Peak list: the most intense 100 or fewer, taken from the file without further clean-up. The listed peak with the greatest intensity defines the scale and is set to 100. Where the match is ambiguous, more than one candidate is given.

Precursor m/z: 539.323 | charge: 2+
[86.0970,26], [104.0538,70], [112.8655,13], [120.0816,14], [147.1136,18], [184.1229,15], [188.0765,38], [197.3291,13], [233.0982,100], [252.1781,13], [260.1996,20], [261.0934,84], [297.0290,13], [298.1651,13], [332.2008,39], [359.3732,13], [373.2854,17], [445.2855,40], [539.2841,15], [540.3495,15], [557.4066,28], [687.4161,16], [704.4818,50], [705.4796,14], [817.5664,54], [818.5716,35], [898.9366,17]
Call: MELFALLIK, very high
Mods: none; Elemental formula: C52H88N10O12S; Intensity explained: 76%; Bond coverage: 6 of 8; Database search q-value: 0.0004; Measured neutral mass: 1076.631 Da; Residues the ladder does not order: M1-E2, A5-L6
Fragment ions:
147.1136	y1
260.1996	y2
373.2854	y3
557.4066	y5
704.4818	y6
817.5664	y7
261.0934	b2
233.0982	a2
332.2008	int LFA
445.2855	int LFAL
86.0970	immonium L/I
104.0538	immonium M
120.0816	immonium F
705.4796	y6 isotope
818.5716	y7 isotope

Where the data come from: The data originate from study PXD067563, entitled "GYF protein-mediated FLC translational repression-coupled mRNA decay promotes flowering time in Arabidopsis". In terms of species, the sample is from Arabidopsis thaliana. Conditions of this sample: material: seedlings; time: 1 week old; genotype: wild type; treatment: GFP-Trap pull-down; extract: GFP-Trap immunoprecipitate, on-bead digest. Enzymatic digestion was performed using trypsin. Precursors were fragmented using HCD; instrument: Orbitrap Eclipse.